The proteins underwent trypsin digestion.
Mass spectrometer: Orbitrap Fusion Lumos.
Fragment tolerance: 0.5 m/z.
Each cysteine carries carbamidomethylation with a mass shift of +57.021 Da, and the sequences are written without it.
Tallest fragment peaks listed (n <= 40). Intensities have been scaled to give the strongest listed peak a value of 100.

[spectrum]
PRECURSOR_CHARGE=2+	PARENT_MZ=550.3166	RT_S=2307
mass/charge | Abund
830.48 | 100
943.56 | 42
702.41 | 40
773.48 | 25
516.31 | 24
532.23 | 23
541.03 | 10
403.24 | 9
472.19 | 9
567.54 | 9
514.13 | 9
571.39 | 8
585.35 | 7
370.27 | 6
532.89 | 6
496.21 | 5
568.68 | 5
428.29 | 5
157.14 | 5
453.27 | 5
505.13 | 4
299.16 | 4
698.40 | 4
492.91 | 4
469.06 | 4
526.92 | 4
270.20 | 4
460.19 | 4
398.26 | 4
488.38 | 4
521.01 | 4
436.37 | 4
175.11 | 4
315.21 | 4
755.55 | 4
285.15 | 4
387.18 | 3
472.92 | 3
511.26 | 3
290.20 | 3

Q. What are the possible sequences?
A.
1. GVLGAWILDR (firm)

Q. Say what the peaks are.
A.
  175.11 y1
  270.20 b3
  290.20 y2
  299.16 a4
  370.27 a5
  398.26 b5
  403.24 y3
  472.19 y8^2
  516.31 y4
  702.41 y5
  755.55 y6-H2O
  773.48 y6
  830.48 y7
  943.56 y8

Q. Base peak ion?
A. The ion y7 gives the peak at m/z 830.48; it corresponds to the last 7 residues (GAWILDR), charge 1+.

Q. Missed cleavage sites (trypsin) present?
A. Missed sites: 0.

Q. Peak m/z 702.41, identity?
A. The identity of the m/z 702.41 peak is y5: the last 5 residues (WILDR), charge 1+.